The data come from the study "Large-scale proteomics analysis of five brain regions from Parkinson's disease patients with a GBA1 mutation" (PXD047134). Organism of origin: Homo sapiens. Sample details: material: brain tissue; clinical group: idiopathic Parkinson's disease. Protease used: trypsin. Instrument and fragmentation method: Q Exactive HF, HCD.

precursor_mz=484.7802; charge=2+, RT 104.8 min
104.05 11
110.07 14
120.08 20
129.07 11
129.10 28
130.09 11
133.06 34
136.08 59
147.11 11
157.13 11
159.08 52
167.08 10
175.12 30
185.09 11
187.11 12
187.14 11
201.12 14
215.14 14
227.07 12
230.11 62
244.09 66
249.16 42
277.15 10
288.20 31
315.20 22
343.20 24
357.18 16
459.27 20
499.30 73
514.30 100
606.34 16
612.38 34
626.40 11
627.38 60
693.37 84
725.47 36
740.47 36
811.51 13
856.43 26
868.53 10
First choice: DQLLPNLR
How sure: 99%
Mods: none | Chemical formula: C42H73N13O13 | Precursor error: +0.8 ppm | Share of listed intensity explained: 25% | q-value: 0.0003 | From protein: Pterin-4-alpha-carbinolamine dehydratase (PCBD1, P61457) | Neutral mass: 967.546 Da | Stretches of unproven order: D1-Q2, P5-N6
Peak labels:
175.12  y1
288.20  y2
499.30  y4
612.38  y5
725.47  y6
244.09  b2
357.18  b3
227.07  b2-NH3
Apparently also in the isolation window: TGAIIPELR [z=2] - b2 159.08, b3 230.11, b4 343.20, y4 514.30, y5 627.38, y6 740.47, y7 811.51, y8 868.53